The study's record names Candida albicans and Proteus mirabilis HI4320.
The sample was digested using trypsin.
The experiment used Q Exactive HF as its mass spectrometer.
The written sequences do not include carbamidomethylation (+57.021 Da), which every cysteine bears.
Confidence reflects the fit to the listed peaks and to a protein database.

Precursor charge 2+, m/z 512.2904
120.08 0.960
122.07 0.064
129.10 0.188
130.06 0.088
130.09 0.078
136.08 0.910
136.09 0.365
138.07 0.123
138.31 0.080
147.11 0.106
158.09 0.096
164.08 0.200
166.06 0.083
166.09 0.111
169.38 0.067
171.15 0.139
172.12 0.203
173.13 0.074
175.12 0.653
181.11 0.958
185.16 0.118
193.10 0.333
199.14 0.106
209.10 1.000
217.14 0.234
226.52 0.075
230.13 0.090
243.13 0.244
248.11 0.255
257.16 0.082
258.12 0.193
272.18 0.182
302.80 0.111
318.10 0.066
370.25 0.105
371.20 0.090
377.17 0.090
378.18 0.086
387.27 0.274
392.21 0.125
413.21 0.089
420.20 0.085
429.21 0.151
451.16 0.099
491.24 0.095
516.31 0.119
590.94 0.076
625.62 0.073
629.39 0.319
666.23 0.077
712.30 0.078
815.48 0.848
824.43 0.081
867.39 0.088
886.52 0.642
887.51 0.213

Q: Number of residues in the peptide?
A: 8 amino acid residues.

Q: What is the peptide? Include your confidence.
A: HAWLELVR
Certainty: 0.99

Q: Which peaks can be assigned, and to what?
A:
158.09  y1-NH3
175.12  y1
181.11  a2
209.10  b2
230.13  AW-CO internal
243.13  LE internal
257.16  y2-NH3
258.12  AW internal
370.25  y3-NH3
377.17  b3-H2O
387.27  y3
429.21  WLE internal
516.31  y4
629.39  y5
815.48  y6
886.52  y7

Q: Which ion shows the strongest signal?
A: The peak at m/z 209.10 is the ion b2, which here means the first 2 residues (HA), charge 1+.

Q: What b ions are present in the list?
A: b2.